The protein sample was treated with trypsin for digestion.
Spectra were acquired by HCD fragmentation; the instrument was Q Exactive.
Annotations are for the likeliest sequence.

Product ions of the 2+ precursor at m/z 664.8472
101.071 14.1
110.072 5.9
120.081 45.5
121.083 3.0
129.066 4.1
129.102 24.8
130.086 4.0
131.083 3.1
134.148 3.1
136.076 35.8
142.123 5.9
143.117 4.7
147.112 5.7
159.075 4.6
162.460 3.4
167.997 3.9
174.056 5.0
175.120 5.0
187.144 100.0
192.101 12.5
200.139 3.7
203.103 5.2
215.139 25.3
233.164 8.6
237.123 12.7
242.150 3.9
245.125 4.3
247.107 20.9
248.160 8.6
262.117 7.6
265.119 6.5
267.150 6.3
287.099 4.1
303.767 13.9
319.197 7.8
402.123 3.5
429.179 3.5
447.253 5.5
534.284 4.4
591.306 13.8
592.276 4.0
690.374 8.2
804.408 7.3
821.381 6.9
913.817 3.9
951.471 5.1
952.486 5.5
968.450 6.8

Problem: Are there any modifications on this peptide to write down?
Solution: No modifications to list.

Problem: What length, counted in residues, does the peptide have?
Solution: A total of 13 residues.

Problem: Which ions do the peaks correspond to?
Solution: 120.081 = F immonium, 121.083 = F immonium 13C, 129.102 = y1-H2O, 130.086 = y1-NH3, 136.076 = Y immonium, 147.112 = y1, 237.123 = a2, 247.107 = b2-H2O, 248.160 = y2, 265.119 = b2, 319.197 = y3, 447.253 = y5, 534.284 = y6, 591.306 = y7, 690.374 = y8, 804.408 = y9, 951.471 = y10

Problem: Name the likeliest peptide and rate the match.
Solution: YTIFNVGSGAATK, 0.99

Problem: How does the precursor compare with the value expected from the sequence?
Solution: Computed m/z 664.8459, giving +2.0 ppm error.

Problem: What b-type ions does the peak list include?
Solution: b2.